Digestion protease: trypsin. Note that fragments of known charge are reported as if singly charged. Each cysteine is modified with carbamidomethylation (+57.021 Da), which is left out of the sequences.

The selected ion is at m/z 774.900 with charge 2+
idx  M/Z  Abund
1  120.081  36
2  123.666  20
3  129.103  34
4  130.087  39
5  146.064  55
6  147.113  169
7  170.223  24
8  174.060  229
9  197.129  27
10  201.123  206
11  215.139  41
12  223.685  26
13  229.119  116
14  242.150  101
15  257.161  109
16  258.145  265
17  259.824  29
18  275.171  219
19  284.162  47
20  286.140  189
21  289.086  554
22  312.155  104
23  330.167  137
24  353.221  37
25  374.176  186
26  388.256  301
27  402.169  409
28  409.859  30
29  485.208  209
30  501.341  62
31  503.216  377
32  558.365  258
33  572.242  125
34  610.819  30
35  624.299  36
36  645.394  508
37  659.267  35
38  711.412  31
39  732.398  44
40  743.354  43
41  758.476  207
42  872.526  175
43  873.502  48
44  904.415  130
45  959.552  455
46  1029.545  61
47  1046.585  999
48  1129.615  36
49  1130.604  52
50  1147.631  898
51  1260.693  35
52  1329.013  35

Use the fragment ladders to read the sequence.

A precursor at m/z 774.900 with charge 2+ means a neutral mass of 1547.785 Da.

Reading the y ions from the C-terminus, with water plus a proton (19.018) as the start:
y1 147.113: +128.095 = K
y2 275.171: +128.058 = Q
y3 388.256: +113.085 = L/I
y4 501.341: +113.085 = L/I
y5 558.365: +57.024 = G
y6 645.394: +87.029 = S
y7 758.476: +113.082 = L/I
y8 872.526: +114.050 = N
y9 959.552: +87.026 = S
y10 1046.585: +87.033 = S
y11 1147.631: +101.046 = T
From the end of the y ladder to the whole peptide (MH+): 401.16 = a gap, not read here

b series, read from the N-terminus, beginning at a proton (1.007):
b1 174.060: +173.053 = M with the terminal +42.01
b2 289.086: +115.026 = D
b3 402.169: +113.083 = L/I
b4 503.216: +101.047 = T
b ion 904.415: +401.199 = a gap, not read here

The peptide that matches is (ac)-MDLTSSNLSGLLQK, with a calculated mass of 1547.787 Da. The steps do not tell L from I, so the letters chosen there are not shown by the ladders.

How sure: 0.99
Annotated peaks: {"147.113": "y1", "275.171": "y2", "388.256": "y3", "501.341": "y4", "558.365": "y5", "645.394": "y6", "758.476": "y7", "872.526": "y8", "959.552": "y9", "1046.585": "y10", "1147.631": "y11", "174.060": "b1", "289.086": "b2", "402.169": "b3", "503.216": "b4", "904.415": "b8", "129.103": "y1-H2O", "130.087": "y1-NH3", "257.161": "y2-H2O", "258.145": "y2-NH3", "1029.545": "y10-NH3", "1129.615": "y11-H2O", "1130.604": "y11-NH3", "485.208": "b4-H2O", "572.242": "b5-H2O", "659.267": "b6-H2O", "146.064": "a1", "374.176": "a3", "197.129": "LT-H2O internal", "201.123": "LS internal", "215.139": "LT internal", "229.119": "DL internal", "242.150": "LQ internal", "312.155": "DLT-H2O internal", "330.167": "DLT internal"}